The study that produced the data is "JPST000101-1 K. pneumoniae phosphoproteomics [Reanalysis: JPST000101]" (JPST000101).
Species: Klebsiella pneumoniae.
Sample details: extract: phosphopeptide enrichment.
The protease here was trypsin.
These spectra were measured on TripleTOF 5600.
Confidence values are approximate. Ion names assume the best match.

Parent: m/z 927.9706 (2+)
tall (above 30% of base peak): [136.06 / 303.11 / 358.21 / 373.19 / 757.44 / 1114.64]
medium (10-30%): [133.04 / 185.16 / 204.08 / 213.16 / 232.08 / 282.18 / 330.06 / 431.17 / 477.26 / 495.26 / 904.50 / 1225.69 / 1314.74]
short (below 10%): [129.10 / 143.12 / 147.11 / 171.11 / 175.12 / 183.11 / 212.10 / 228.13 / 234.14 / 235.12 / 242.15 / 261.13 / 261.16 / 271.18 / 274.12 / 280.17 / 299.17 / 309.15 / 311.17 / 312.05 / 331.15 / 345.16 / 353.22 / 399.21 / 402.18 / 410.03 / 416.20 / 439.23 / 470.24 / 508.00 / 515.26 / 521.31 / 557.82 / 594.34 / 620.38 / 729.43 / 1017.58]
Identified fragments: 129.10 y1-18, 133.04 imm. C(cam), 147.11 y1, 185.16 a2, 213.16 b2, 261.16 y2, 303.11 internal-C[Carbamidomethyl]AA, 345.16 internal-LC[Carbamidomethyl]A, 358.21 y3, 373.19 b3, 416.20 internal-LC[Carbamidomethyl]AA, 431.17 internal-C[Carbamidomethyl]AAQ, 477.26 y4-18, 495.26 y4, 515.26 b5, 557.82 y10-98^2, 594.34 y5, 904.50 y8-98, 1017.58 y9-98, 1114.64 y10-98
Possible identities: {"VLC[Carbamidomethyl]AAQPLS[Phospho]IQVHPNK": "99%"}
Monoisotopic mass: 1853.9223 Da; Matched intensity: 53%; Backbone bonds with an ion: 8 of 15; Observed mass: 1853.927 Da; Residues the ladder does not order: V1-L2, Q6-Q11